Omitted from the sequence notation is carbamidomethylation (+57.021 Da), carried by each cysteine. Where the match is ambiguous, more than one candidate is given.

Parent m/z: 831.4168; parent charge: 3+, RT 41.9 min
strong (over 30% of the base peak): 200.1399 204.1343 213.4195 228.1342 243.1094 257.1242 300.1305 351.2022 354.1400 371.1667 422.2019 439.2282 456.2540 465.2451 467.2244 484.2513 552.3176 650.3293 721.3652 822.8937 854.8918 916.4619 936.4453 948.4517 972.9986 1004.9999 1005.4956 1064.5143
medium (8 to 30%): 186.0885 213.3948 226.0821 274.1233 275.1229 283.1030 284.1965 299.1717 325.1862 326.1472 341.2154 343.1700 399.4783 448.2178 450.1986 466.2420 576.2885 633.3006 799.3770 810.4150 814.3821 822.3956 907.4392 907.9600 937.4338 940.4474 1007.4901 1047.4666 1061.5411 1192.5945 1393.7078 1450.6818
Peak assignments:
186.0885 → int(GQ)
200.1399 → int(NI-CO)
204.1343 → y2
228.1342 → int(NI)
243.1094 → int(QN)
257.1242 → b3
284.1965 → int(IIG)
299.1717 → int(GLQ)
300.1305 → int(GQN)
341.2154 → int(NII)
343.1700 → a4
351.2022 → y3
354.1400 → b4-NH3
371.1667 → b4
448.2178 → y4-NH3
456.2540 → a5
465.2451 → y4
466.2420 → b5-H2O
467.2244 → b5-NH3
484.2513 → b5
576.2885 → y5-NH3
633.3006 → y6-NH3
650.3293 → y6
721.3652 → y7
799.3770 → y16^2+
854.8918 → y17-NH3^2+
916.4619 → y19-CH4SO^2+
936.4453 → y9
948.4517 → y19^2+
972.9986 → y20-CH4SO^2+
1004.9999 → y20^2+
1005.4956 → b21-H2O^2+
1007.4901 → y10
1047.4666 → y11-NH3
1061.5411 → y21^2+
1064.5143 → y11
1192.5945 → y12
1450.6818 → y15
Assignment: AGQNIIGLQM[Oxidation]GSNKGASQAGQNFGK
Estimated probability: 0.99
Other possibilities: n/a
PTMs: oxidation on M10 | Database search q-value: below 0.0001 | Source protein: Transgelin (DPMN_050046, A0A9D4CG07) | Protein positions: 162-186 | Precursor neutral mass: 2491.229 Da | Stretches of unproven order: A1-Q3, G7-Q9, G11-N13, S17-Q18, G20-Q21, G24-K25

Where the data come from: The specimen is from Dreissena polymorpha. The digest was prepared with trypsin. The instrument was Q Exactive.